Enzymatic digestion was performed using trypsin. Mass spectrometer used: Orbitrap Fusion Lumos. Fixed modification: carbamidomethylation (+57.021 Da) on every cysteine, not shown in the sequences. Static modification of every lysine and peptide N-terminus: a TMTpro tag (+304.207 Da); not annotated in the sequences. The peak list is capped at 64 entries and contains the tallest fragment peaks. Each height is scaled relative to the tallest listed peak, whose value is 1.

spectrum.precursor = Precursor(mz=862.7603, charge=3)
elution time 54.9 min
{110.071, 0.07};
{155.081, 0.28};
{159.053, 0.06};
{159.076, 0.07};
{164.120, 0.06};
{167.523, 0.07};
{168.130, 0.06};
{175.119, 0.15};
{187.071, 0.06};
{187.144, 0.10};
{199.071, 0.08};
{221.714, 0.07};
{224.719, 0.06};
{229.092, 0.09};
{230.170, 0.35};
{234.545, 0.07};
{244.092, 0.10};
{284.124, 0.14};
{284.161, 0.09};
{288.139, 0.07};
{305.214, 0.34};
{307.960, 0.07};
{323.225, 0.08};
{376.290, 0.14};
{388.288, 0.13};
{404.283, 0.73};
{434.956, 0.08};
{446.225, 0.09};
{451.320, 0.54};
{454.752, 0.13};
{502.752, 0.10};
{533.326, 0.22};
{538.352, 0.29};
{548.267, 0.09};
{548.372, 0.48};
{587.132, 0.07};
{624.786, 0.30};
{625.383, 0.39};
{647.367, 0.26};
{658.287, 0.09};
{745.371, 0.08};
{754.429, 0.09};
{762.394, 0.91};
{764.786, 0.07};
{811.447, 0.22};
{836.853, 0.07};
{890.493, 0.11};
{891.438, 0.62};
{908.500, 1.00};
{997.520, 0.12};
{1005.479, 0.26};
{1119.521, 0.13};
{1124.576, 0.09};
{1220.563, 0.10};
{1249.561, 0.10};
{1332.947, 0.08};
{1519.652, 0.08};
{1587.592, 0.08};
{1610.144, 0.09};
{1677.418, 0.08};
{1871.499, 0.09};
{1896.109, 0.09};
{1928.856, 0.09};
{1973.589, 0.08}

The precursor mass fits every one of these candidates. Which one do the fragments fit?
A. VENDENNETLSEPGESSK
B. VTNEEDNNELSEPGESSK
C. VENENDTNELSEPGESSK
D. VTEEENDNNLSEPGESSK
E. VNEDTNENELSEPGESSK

A: VENDENNETLSEPGESSK.

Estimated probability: 0.99
Peak identities: [(451.32, "y(1)"), (538.35, "y(2)"), (625.38, "y(3)"), (754.43, "y(4)"), (811.45, "y(5)"), (908.50, "y(6)"), (454.75, "y(6)^2"), (1124.58, "y(8)"), (404.28, "b(1)"), (533.33, "b(2)"), (647.37, "b(3)"), (762.39, "b(4)"), (891.44, "b(5)"), (1005.48, "b(6)"), (1119.52, "b(7)"), (890.49, "y(6)-18"), (745.37, "b(4)-17"), (376.29, "a(1)"), (155.08, "int PG"), (159.08, "int GE-28"), (187.07, "int GE"), (229.09, "int NN"), (244.09, "int EN"), (284.12, "int EPG"), (305.21, "intact tag")]